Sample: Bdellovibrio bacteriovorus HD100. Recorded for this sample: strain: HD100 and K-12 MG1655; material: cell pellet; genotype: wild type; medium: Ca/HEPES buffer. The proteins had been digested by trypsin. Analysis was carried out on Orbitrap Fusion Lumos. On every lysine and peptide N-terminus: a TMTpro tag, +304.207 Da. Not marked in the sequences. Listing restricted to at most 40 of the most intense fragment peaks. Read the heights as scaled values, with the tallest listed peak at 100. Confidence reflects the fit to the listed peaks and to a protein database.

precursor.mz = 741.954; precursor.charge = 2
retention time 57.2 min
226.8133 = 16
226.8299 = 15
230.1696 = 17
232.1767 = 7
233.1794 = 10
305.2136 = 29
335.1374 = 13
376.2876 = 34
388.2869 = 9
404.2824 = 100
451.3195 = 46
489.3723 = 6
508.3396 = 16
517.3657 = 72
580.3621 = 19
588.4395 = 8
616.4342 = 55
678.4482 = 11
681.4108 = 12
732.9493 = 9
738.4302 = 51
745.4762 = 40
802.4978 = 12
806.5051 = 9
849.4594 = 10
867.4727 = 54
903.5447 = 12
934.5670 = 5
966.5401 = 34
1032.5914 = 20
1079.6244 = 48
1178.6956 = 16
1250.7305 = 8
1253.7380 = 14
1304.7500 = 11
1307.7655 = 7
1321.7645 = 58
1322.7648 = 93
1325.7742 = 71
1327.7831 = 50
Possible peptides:
- VLVEGTEK - 99%
PTMs: only the fixed ones | Molecular formula: C54[13C]14H117N11[15N]4O20 | Monoisotopic mass: 1481.8950 Da | Matched intensity: 59% | Bond coverage: 7 of 7 | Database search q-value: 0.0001 | Stretches of unproven order: none
Identified fragments: 404.28: b1; 517.37: b2; 616.43: b3; 867.47: y5; 738.43: y4; 1079.62: y7; 451.32: y1; 745.48: b4; 966.54: y6; 376.29: a1; 305.21: intact tag; 1032.59: b7; 580.36: y2; 903.54: b6; 681.41: y3; 802.50: b5; 849.46: y5-H2O; 732.95: p-H2O++; 588.44: a3; 489.37: a2